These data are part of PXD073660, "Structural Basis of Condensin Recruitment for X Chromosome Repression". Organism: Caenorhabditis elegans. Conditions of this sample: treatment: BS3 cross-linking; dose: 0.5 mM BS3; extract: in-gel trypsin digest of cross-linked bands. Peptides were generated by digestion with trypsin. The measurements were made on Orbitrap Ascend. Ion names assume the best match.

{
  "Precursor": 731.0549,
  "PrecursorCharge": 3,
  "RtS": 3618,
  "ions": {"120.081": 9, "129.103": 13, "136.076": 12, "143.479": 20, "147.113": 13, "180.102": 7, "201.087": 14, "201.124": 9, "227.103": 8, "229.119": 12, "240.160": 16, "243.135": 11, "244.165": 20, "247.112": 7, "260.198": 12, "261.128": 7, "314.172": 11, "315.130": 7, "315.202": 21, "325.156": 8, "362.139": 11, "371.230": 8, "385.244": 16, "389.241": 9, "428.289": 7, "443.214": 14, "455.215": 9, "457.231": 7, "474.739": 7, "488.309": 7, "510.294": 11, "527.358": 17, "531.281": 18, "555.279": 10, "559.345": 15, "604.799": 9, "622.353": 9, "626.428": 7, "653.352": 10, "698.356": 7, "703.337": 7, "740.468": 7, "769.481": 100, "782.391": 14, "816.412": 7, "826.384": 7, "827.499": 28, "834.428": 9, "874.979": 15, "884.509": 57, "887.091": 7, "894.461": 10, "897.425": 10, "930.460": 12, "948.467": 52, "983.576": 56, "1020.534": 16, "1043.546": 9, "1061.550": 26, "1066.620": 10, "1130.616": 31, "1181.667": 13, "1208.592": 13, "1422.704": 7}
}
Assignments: 129.10: y1-H2O, 147.11: y1, 201.09: b2, 244.17: y2, 314.17: b3, 315.20: y3, 428.29: y4, 443.21: b4, 455.22: internal PEID, 527.36: y5, 626.43: y6, 740.47: y7, 782.39: b7, 827.50: y8, 874.98: y17++, 897.43: b8, 1181.67: y12
Best match: AEIEPEIDLSN[Ammonia-loss]GLSNVVIAPK
How sure: likely
Neutral mass: 2190.143 Da